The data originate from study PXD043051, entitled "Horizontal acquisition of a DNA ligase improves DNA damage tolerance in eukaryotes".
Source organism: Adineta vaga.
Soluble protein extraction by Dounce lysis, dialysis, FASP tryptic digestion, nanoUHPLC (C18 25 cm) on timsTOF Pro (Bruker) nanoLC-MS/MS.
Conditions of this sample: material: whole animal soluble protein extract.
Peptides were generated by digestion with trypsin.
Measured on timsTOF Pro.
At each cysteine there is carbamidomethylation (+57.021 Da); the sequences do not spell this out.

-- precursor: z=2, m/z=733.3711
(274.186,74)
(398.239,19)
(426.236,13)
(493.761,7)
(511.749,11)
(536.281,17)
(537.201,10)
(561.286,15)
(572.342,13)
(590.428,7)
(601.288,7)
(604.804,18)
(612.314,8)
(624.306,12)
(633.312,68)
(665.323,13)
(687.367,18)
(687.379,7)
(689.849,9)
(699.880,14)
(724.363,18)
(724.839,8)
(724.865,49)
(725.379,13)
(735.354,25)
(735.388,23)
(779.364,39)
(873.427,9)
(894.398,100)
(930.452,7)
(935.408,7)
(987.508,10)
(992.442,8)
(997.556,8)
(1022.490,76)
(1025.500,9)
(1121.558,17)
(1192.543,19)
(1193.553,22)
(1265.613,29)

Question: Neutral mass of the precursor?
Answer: A neutral mass of 1464.728 Da follows from (m/z − 1.00728) × 2.

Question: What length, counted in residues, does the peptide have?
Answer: The peptide is 13 residues long.

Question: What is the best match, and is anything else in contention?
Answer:
  SIGSVKDNEFDVR (confidence 99%)

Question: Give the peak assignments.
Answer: y2 at 274.186, y4 at 536.281, y5 at 665.323, y6 at 779.364, y7 at 894.398, y8 at 1022.490, y8²⁺ at 511.749, y9 at 1121.558, y9²⁺ at 561.286, y10²⁺ at 604.804, y11 at 1265.613, y11²⁺ at 633.312, y12²⁺ at 689.849, b6 at 572.342, b7 at 687.367, b9 at 930.452, b11 at 1192.543, y11-H2O²⁺ at 624.306, b5-H2O at 426.236, p-H2O²⁺ at 724.363, p-NH3²⁺ at 724.865, b11 M+1 at 1193.553